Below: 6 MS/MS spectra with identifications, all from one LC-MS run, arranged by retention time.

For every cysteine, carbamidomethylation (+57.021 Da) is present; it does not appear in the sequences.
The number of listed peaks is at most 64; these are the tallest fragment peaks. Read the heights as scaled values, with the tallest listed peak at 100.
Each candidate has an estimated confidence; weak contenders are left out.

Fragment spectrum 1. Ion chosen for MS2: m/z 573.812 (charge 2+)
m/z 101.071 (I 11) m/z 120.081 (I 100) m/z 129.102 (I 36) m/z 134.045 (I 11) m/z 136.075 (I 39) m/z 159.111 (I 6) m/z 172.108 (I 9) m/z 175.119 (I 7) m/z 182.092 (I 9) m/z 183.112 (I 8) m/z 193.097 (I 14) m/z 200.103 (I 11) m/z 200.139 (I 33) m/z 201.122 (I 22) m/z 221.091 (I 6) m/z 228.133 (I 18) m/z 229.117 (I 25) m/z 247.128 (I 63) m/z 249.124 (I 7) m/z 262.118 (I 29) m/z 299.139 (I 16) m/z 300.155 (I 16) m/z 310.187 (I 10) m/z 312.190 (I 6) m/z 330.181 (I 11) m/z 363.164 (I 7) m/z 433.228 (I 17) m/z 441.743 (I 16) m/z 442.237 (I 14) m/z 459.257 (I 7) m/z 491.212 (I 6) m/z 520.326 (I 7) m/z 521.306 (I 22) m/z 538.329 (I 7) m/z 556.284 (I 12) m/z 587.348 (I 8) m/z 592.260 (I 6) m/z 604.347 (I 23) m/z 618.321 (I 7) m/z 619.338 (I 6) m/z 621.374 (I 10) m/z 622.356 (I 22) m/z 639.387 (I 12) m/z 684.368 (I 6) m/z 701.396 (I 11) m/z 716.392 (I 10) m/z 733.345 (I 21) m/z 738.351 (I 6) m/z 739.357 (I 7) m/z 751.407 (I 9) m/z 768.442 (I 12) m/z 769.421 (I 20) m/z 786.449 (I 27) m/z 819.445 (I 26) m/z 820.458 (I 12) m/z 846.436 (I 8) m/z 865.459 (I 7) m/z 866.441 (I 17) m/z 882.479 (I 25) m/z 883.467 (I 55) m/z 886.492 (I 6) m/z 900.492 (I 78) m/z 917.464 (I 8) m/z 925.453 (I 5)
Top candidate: QAKPLTFNID - 0.99
Modifications: none; Elemental formula: C52H83N13O16; Theoretical neutral mass: 1145.6081 Da; Share of listed intensity explained: 63%; Bond coverage: 6 of 9; Measured neutral mass: 1145.609 Da; Order taken from the database: Q1-A2, K3-L5
Peak annotations:
m/z 101.071 (I 11) [a1] m/z 120.081 (I 100) [imm(F)] m/z 129.102 (I 36) [none] m/z 134.045 (I 11) [y1] m/z 136.075 (I 39) [none] m/z 159.111 (I 6) [none] m/z 172.108 (I 9) [a2] m/z 175.119 (I 7) [none] m/z 182.092 (I 9) [b2-H2O] m/z 183.112 (I 8) [none] m/z 193.097 (I 14) [none] m/z 200.103 (I 11) [b2] m/z 200.139 (I 33) [int(AK)] m/z 201.122 (I 22) [none] m/z 221.091 (I 6) [none] m/z 228.133 (I 18) [int(NI)] m/z 229.117 (I 25) [y2-H2O] m/z 247.128 (I 63) [y2] m/z 249.124 (I 7) [int(TF)] m/z 262.118 (I 29) [int(FN)] m/z 299.139 (I 16) [none] m/z 300.155 (I 16) [none] m/z 310.187 (I 10) [b3-H2O] m/z 312.190 (I 6) [int(PLT)] m/z 330.181 (I 11) [none] m/z 363.164 (I 7) [int(TFN)] m/z 433.228 (I 17) [none] m/z 441.743 (I 16) [b8-H2O 2+] m/z 442.237 (I 14) [b8-NH3 2+] m/z 459.257 (I 7) [int(PLTF)] m/z 491.212 (I 6) [y4-NH3] m/z 520.326 (I 7) [b5-H2O] m/z 521.306 (I 22) [b5-NH3] m/z 538.329 (I 7) [b5] m/z 556.284 (I 12) [none] m/z 587.348 (I 8) [none] m/z 592.260 (I 6) [y5-NH3] m/z 604.347 (I 23) [none] m/z 618.321 (I 7) [none] m/z 619.338 (I 6) [none] m/z 621.374 (I 10) [b6-H2O] m/z 622.356 (I 22) [b6-NH3] m/z 639.387 (I 12) [b6] m/z 684.368 (I 6) [none] m/z 701.396 (I 11) [none] m/z 716.392 (I 10) [none] m/z 733.345 (I 21) [none] m/z 738.351 (I 6) [none] m/z 739.357 (I 7) [none] m/z 751.407 (I 9) [none] m/z 768.442 (I 12) [b7-H2O] m/z 769.421 (I 20) [b7-NH3] m/z 786.449 (I 27) [b7] m/z 819.445 (I 26) [none] m/z 820.458 (I 12) [none] m/z 846.436 (I 8) [none] m/z 865.459 (I 7) [none] m/z 866.441 (I 17) [none] m/z 882.479 (I 25) [b8-H2O] m/z 883.467 (I 55) [b8-NH3] m/z 886.492 (I 6) [none] m/z 900.492 (I 78) [b8] m/z 917.464 (I 8) [none] m/z 925.453 (I 5) [none]

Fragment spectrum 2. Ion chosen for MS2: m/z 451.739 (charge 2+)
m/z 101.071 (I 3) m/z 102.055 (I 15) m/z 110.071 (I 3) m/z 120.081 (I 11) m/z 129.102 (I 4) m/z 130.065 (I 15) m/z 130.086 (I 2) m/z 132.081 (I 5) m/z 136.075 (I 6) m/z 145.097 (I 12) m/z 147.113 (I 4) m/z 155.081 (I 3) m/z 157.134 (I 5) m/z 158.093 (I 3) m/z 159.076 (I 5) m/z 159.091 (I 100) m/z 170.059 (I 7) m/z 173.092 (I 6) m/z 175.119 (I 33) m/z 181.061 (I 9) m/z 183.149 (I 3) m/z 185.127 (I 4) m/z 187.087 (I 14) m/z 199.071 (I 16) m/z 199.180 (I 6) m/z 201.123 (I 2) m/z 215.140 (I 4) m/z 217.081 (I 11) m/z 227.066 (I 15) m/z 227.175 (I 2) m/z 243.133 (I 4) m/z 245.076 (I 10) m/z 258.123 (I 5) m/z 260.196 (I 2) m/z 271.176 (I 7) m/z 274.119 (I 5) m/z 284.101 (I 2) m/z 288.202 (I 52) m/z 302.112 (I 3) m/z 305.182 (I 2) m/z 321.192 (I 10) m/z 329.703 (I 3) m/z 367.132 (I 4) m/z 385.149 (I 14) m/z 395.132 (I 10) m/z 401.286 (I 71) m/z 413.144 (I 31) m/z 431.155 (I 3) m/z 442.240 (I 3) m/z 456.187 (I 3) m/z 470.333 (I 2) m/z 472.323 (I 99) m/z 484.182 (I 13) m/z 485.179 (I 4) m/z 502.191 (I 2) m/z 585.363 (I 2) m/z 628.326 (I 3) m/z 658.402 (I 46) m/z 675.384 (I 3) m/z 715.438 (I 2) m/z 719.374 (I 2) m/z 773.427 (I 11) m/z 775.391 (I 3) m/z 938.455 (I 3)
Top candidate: EDWAIIR - 0.98
Modifications: none; Elemental formula: C41H63N11O12; Theoretical neutral mass: 901.4658 Da; Share of listed intensity explained: 74%; Bond coverage: 6 of 6; Measured neutral mass: 901.463 Da; Order taken from the database: none
Peak annotations:
m/z 101.071 (I 3) [none] m/z 102.055 (I 15) [a1] m/z 110.071 (I 3) [none] m/z 120.081 (I 11) [none] m/z 129.102 (I 4) [none] m/z 130.065 (I 15) [none] m/z 130.086 (I 2) [none] m/z 132.081 (I 5) [none] m/z 136.075 (I 6) [none] m/z 145.097 (I 12) [none] m/z 147.113 (I 4) [none] m/z 155.081 (I 3) [none] m/z 157.134 (I 5) [int(AI-CO)] m/z 158.093 (I 3) [y1-NH3] m/z 159.076 (I 5) [none] m/z 159.091 (I 100) [imm(W)] m/z 170.059 (I 7) [none] m/z 173.092 (I 6) [none] m/z 175.119 (I 33) [y1] m/z 181.061 (I 9) [none] m/z 183.149 (I 3) [none] m/z 185.127 (I 4) [int(AI)] m/z 187.087 (I 14) [none] m/z 199.071 (I 16) [none] m/z 199.180 (I 6) [int(II-CO)] m/z 201.123 (I 2) [none] m/z 215.140 (I 4) [none] m/z 217.081 (I 11) [a2] m/z 227.066 (I 15) [b2-H2O] m/z 227.175 (I 2) [int(II)] m/z 243.133 (I 4) [none] m/z 245.076 (I 10) [b2] m/z 258.123 (I 5) [int(WA)] m/z 260.196 (I 2) [none] m/z 271.176 (I 7) [y2-NH3] m/z 274.119 (I 5) [int(DW-CO)] m/z 284.101 (I 2) [none] m/z 288.202 (I 52) [y2] m/z 302.112 (I 3) [int(DW)] m/z 305.182 (I 2) [none] m/z 321.192 (I 10) [y5-NH3 2+] m/z 329.703 (I 3) [y5 2+] m/z 367.132 (I 4) [none] m/z 385.149 (I 14) [none] m/z 395.132 (I 10) [none] m/z 401.286 (I 71) [y3] m/z 413.144 (I 31) [b3-H2O] m/z 431.155 (I 3) [b3] m/z 442.240 (I 3) [none] m/z 456.187 (I 3) [none] m/z 470.333 (I 2) [none] m/z 472.323 (I 99) [y4] m/z 484.182 (I 13) [b4-H2O] m/z 485.179 (I 4) [none] m/z 502.191 (I 2) [b4] m/z 585.363 (I 2) [none] m/z 628.326 (I 3) [none] m/z 658.402 (I 46) [y5] m/z 675.384 (I 3) [none] m/z 715.438 (I 2) [none] m/z 719.374 (I 2) [none] m/z 773.427 (I 11) [y6] m/z 775.391 (I 3) [none] m/z 938.455 (I 3) [none]

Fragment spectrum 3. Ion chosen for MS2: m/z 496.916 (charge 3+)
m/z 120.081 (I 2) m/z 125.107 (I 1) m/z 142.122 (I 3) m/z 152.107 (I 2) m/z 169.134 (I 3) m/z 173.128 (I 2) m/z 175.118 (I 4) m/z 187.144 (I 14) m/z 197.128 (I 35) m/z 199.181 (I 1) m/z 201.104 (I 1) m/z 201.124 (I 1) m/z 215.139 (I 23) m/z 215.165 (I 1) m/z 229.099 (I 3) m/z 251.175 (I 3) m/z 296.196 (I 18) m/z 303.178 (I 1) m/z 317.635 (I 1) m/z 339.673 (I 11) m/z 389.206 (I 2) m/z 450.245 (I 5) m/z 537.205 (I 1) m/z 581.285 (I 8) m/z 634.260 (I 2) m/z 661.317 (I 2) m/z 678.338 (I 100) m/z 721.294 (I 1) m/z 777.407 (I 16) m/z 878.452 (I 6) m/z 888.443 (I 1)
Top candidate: IILADEISPDSCR - 0.90
Modifications: only the fixed ones; Elemental formula: C62H105N17O23S; Theoretical neutral mass: 1487.7290 Da; Share of listed intensity explained: 4%; Bond coverage: 4 of 12; Measured neutral mass: 1487.726 Da; Order taken from the database: I1-I7, D10-C12
Peak annotations:
m/z 120.081 (I 2) [none] m/z 125.107 (I 1) [none] m/z 142.122 (I 3) [none] m/z 152.107 (I 2) [none] m/z 169.134 (I 3) [none] m/z 173.128 (I 2) [none] m/z 175.118 (I 4) [y1] m/z 187.144 (I 14) [none] m/z 197.128 (I 35) [none] m/z 199.181 (I 1) [a2] m/z 201.104 (I 1) [none] m/z 201.124 (I 1) [none] m/z 215.139 (I 23) [none] m/z 215.165 (I 1) [none] m/z 229.099 (I 3) [none] m/z 251.175 (I 3) [none] m/z 296.196 (I 18) [none] m/z 303.178 (I 1) [none] m/z 317.635 (I 1) [y5 2+] m/z 339.673 (I 11) [none] m/z 389.206 (I 2) [none] m/z 450.245 (I 5) [none] m/z 537.205 (I 1) [y4] m/z 581.285 (I 8) [none] m/z 634.260 (I 2) [y5] m/z 661.317 (I 2) [none] m/z 678.338 (I 100) [none] m/z 721.294 (I 1) [y6] m/z 777.407 (I 16) [none] m/z 878.452 (I 6) [none] m/z 888.443 (I 1) [none]
Likely interfering peptide: LTVPMFQR (2+), giving b2 215.14, y2 303.18, y3 450.25, y4 581.29, y5 678.34, y6 777.41, y7 878.45

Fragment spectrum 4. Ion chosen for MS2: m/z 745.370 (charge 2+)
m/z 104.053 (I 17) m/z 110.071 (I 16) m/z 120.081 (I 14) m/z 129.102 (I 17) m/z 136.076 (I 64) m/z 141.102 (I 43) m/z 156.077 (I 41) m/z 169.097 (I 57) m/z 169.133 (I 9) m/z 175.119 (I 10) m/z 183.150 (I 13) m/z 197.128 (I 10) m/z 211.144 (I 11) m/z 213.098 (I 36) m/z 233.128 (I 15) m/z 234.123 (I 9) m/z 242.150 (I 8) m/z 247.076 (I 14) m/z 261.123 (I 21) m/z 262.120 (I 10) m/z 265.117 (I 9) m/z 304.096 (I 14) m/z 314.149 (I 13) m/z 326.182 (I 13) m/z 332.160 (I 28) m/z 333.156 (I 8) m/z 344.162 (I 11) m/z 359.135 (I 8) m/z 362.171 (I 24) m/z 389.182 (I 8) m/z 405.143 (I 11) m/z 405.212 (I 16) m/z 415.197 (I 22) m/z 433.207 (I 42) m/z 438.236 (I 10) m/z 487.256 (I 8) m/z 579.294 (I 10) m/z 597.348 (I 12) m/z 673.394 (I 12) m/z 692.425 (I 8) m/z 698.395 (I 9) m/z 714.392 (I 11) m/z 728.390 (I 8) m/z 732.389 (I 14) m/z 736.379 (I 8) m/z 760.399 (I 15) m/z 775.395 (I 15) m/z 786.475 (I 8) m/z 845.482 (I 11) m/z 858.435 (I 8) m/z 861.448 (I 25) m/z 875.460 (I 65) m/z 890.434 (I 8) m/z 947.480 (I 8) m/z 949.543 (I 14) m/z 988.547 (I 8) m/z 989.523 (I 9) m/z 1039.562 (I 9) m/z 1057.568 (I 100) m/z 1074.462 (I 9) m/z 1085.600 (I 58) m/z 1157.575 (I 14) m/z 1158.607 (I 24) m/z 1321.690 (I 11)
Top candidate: MDGTPLPEINQFK - 0.90
Modifications: none; Elemental formula: C66H104N16O21S; Theoretical neutral mass: 1488.7283 Da; Share of listed intensity explained: 22%; Bond coverage: 5 of 12; Measured neutral mass: 1488.725 Da; Order taken from the database: M1-D2, P7-K13
Peak annotations:
m/z 104.053 (I 17) [imm(M)] m/z 110.071 (I 16) [none] m/z 120.081 (I 14) [imm(F)] m/z 129.102 (I 17) [y1-H2O] m/z 136.076 (I 64) [none] m/z 141.102 (I 43) [none] m/z 156.077 (I 41) [none] m/z 169.097 (I 57) [none] m/z 169.133 (I 9) [none] m/z 175.119 (I 10) [none] m/z 183.150 (I 13) [none] m/z 197.128 (I 10) [none] m/z 211.144 (I 11) [none] m/z 213.098 (I 36) [none] m/z 233.128 (I 15) [none] m/z 234.123 (I 9) [none] m/z 242.150 (I 8) [none] m/z 247.076 (I 14) [b2] m/z 261.123 (I 21) [none] m/z 262.120 (I 10) [none] m/z 265.117 (I 9) [none] m/z 304.096 (I 14) [b3] m/z 314.149 (I 13) [none] m/z 326.182 (I 13) [none] m/z 332.160 (I 28) [none] m/z 333.156 (I 8) [none] m/z 344.162 (I 11) [none] m/z 359.135 (I 8) [none] m/z 362.171 (I 24) [none] m/z 389.182 (I 8) [none] m/z 405.143 (I 11) [b4] m/z 405.212 (I 16) [y3-NH3] m/z 415.197 (I 22) [none] m/z 433.207 (I 42) [none] m/z 438.236 (I 10) [y7 2+] m/z 487.256 (I 8) [none] m/z 579.294 (I 10) [none] m/z 597.348 (I 12) [none] m/z 673.394 (I 12) [none] m/z 692.425 (I 8) [none] m/z 698.395 (I 9) [none] m/z 714.392 (I 11) [none] m/z 728.390 (I 8) [none] m/z 732.389 (I 14) [none] m/z 736.379 (I 8) [none] m/z 760.399 (I 15) [y6-H2O] m/z 775.395 (I 15) [none] m/z 786.475 (I 8) [none] m/z 845.482 (I 11) [none] m/z 858.435 (I 8) [y7-NH3] m/z 861.448 (I 25) [none] m/z 875.460 (I 65) [y7] m/z 890.434 (I 8) [none] m/z 947.480 (I 8) [none] m/z 949.543 (I 14) [none] m/z 988.547 (I 8) [y8] m/z 989.523 (I 9) [none] m/z 1039.562 (I 9) [none] m/z 1057.568 (I 100) [none] m/z 1074.462 (I 9) [none] m/z 1085.600 (I 58) [y9] m/z 1157.575 (I 14) [none] m/z 1158.607 (I 24) [none] m/z 1321.690 (I 11) [none]

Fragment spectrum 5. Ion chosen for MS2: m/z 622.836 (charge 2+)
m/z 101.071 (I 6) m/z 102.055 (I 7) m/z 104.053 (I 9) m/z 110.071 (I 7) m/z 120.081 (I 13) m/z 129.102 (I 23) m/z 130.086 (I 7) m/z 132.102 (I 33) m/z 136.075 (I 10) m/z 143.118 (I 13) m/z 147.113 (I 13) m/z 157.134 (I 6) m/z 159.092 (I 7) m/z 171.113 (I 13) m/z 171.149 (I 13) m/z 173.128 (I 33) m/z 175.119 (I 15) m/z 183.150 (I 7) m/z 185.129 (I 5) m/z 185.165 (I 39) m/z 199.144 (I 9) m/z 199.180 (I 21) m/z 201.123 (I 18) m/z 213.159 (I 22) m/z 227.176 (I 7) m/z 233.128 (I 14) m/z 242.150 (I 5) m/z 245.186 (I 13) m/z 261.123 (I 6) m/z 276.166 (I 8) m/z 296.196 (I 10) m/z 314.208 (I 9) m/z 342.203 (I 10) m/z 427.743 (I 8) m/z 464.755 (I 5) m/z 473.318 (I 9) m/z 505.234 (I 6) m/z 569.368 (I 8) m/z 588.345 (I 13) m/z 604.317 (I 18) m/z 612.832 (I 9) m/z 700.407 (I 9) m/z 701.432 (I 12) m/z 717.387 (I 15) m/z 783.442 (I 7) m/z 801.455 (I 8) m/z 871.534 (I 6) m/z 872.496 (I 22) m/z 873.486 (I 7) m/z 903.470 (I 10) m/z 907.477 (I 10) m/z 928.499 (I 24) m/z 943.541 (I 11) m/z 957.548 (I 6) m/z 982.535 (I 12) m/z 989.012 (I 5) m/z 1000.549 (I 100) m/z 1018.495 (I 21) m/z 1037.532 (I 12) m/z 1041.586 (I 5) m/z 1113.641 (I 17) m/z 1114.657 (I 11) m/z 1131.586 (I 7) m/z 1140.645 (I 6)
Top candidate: ILDWLVNDTR - 0.99
Modifications: none; Elemental formula: C56H89N15O17; Theoretical neutral mass: 1243.6561 Da; Share of listed intensity explained: 18%; Bond coverage: 8 of 9; Measured neutral mass: 1243.657 Da; Order taken from the database: N7-D8
Peak annotations:
m/z 101.071 (I 6) [none] m/z 102.055 (I 7) [none] m/z 104.053 (I 9) [none] m/z 110.071 (I 7) [none] m/z 120.081 (I 13) [none] m/z 129.102 (I 23) [none] m/z 130.086 (I 7) [none] m/z 132.102 (I 33) [none] m/z 136.075 (I 10) [none] m/z 143.118 (I 13) [none] m/z 147.113 (I 13) [none] m/z 157.134 (I 6) [none] m/z 159.092 (I 7) [imm(W)] m/z 171.113 (I 13) [none] m/z 171.149 (I 13) [none] m/z 173.128 (I 33) [none] m/z 175.119 (I 15) [y1] m/z 183.150 (I 7) [none] m/z 185.129 (I 5) [none] m/z 185.165 (I 39) [none] m/z 199.144 (I 9) [none] m/z 199.180 (I 21) [a2] m/z 201.123 (I 18) [none] m/z 213.159 (I 22) [none] m/z 227.176 (I 7) [b2] m/z 233.128 (I 14) [none] m/z 242.150 (I 5) [none] m/z 245.186 (I 13) [none] m/z 261.123 (I 6) [none] m/z 276.166 (I 8) [y2] m/z 296.196 (I 10) [none] m/z 314.208 (I 9) [a3] m/z 342.203 (I 10) [b3] m/z 427.743 (I 8) [none] m/z 464.755 (I 5) [none] m/z 473.318 (I 9) [none] m/z 505.234 (I 6) [y4] m/z 569.368 (I 8) [none] m/z 588.345 (I 13) [none] m/z 604.317 (I 18) [y5] m/z 612.832 (I 9) [none] m/z 700.407 (I 9) [none] m/z 701.432 (I 12) [none] m/z 717.387 (I 15) [y6] m/z 783.442 (I 7) [none] m/z 801.455 (I 8) [none] m/z 871.534 (I 6) [none] m/z 872.496 (I 22) [none] m/z 873.486 (I 7) [none] m/z 903.470 (I 10) [y7] m/z 907.477 (I 10) [none] m/z 928.499 (I 24) [none] m/z 943.541 (I 11) [none] m/z 957.548 (I 6) [none] m/z 982.535 (I 12) [none] m/z 989.012 (I 5) [none] m/z 1000.549 (I 100) [none] m/z 1018.495 (I 21) [y8] m/z 1037.532 (I 12) [none] m/z 1041.586 (I 5) [none] m/z 1113.641 (I 17) [none] m/z 1114.657 (I 11) [none] m/z 1131.586 (I 7) [y9] m/z 1140.645 (I 6) [none]
Likely interfering peptide: KVVELMTAAGLI (2+), giving y1 132.10, y2 245.19, b5 569.37, b6 700.41, b7 801.46, b8 872.50, b10 1000.55, b11 1113.64

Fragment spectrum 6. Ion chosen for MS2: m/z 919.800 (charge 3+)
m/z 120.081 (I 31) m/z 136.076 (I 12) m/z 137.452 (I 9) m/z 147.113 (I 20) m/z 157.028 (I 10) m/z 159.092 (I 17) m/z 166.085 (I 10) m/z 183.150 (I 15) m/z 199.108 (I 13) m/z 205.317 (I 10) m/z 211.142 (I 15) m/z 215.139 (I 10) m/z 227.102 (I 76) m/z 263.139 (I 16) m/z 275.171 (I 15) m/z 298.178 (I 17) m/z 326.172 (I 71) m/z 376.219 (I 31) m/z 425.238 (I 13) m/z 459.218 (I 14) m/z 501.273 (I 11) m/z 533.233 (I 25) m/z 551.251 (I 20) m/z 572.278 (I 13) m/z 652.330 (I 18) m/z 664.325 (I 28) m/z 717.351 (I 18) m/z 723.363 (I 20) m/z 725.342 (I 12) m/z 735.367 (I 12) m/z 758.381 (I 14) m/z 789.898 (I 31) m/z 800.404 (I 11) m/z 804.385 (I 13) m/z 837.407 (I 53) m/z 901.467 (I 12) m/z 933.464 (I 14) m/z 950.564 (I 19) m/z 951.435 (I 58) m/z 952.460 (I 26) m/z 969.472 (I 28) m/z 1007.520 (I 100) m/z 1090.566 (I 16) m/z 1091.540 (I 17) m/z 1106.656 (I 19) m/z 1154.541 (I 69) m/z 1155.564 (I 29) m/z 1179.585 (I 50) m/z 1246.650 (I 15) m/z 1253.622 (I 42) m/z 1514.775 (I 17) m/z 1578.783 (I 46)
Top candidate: TGTAGYIASFPIPEVVM[Oxidation]GINAFETGAK - 0.99
Modifications: oxidation on M17; Elemental formula: C125H193N29O39S; Theoretical neutral mass: 2756.3731 Da; Share of listed intensity explained: 68%; Bond coverage: 14 of 26; Measured neutral mass: 2756.378 Da; Order taken from the database: T1-Y6, S9-F10, P11-I12, P13-V15, G18-I19, F22-E23, G25-A26
Peak annotations:
m/z 120.081 (I 31) [imm(F)] m/z 136.076 (I 12) [imm(Y)] m/z 137.452 (I 9) [none] m/z 147.113 (I 20) [y1] m/z 157.028 (I 10) [none] m/z 159.092 (I 17) [none] m/z 166.085 (I 10) [none] m/z 183.150 (I 15) [none] m/z 199.108 (I 13) [int(PE-CO)] m/z 205.317 (I 10) [none] m/z 211.142 (I 15) [none] m/z 215.139 (I 10) [none] m/z 227.102 (I 76) [int(PE)] m/z 263.139 (I 16) [none] m/z 275.171 (I 15) [y3] m/z 298.178 (I 17) [none] m/z 326.172 (I 71) [int(PEV)] m/z 376.219 (I 31) [y4] m/z 425.238 (I 13) [int(PEVV)] m/z 459.218 (I 14) [none] m/z 501.273 (I 11) [none] m/z 533.233 (I 25) [b6-H2O] m/z 551.251 (I 20) [b6] m/z 572.278 (I 13) [int(PEVVM[Oxidation])] m/z 652.330 (I 18) [y6] m/z 664.325 (I 28) [b7] m/z 717.351 (I 18) [b8-H2O] m/z 723.363 (I 20) [y7] m/z 725.342 (I 12) [none] m/z 735.367 (I 12) [b8] m/z 758.381 (I 14) [none] m/z 789.898 (I 31) [y15 2+] m/z 800.404 (I 11) [none] m/z 804.385 (I 13) [b9-H2O] m/z 837.407 (I 53) [y8] m/z 901.467 (I 12) [none] m/z 933.464 (I 14) [y9-NH3] m/z 950.564 (I 19) [none] m/z 951.435 (I 58) [none] m/z 952.460 (I 26) [none] m/z 969.472 (I 28) [b10] m/z 1007.520 (I 100) [y10] m/z 1090.566 (I 16) [none] m/z 1091.540 (I 17) [none] m/z 1106.656 (I 19) [none] m/z 1154.541 (I 69) [y11] m/z 1155.564 (I 29) [none] m/z 1179.585 (I 50) [b12] m/z 1246.650 (I 15) [none] m/z 1253.622 (I 42) [y12] m/z 1514.775 (I 17) [none] m/z 1578.783 (I 46) [y15]

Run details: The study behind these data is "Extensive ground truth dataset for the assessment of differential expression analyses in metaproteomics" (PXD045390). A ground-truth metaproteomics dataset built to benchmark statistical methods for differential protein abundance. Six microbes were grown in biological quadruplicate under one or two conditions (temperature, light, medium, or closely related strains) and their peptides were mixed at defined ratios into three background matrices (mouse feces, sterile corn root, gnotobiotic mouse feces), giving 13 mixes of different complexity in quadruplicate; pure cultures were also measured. For digestion, trypsin was used. Spectra were acquired by HCD fragmentation; the instrument was Orbitrap Exploris 480.